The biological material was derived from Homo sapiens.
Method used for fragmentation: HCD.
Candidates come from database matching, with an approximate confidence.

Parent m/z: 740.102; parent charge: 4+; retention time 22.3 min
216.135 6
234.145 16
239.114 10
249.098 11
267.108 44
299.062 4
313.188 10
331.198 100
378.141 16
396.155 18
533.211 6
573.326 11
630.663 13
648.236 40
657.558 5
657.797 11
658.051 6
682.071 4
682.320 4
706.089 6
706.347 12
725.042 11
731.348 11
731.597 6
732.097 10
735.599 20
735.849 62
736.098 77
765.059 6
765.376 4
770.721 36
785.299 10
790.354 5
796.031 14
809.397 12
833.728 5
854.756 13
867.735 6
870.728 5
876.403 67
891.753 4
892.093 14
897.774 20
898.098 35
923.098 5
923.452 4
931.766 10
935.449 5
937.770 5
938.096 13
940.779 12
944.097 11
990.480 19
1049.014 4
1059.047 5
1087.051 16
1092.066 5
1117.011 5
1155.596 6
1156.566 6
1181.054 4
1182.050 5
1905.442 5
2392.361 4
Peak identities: 234.145 y2 +SK | 331.198 y3 +P | 573.326 y5 +LE | 630.663 y16+++ | 1087.051 y19++ +GPE | 725.042 y19+++ | 1155.596 y20++ +H | 770.721 y20+++ | 854.756 y22+++ +HD | 897.774 y23+++ +E | 940.779 y24+++ +E | 267.108 b2 +HE | 396.155 b3 +E | 533.211 b4 +H | 648.236 b5 +D | 785.299 b6 +H | 876.403 b22+++ | 937.770 b24+++ +PS | 216.135 y2-H2O | 313.188 y3-H2O | 249.098 b2-H2O | 378.141 b3-H2O | 239.114 a2 | 735.599 prec-H2O++++ | 735.849 prec-NH3++++ | 736.098 prec-NH3++++ 13C
ID: HEEHDHGPEALHRQHRGMTELEPSK
Confidence in the match: 90%
Mods: none
Elemental formula: C123H189N43O41S
Calculated mass: 2956.3747 Da
Intensity explained: 69%
Backbone bonds with an ion: 11 of 24
From protein: Zinc transporter ZIP10 (SLC39A10, Q9ULF5)
Protein's organism: Homo sapiens
Measured neutral mass: 2956.379 Da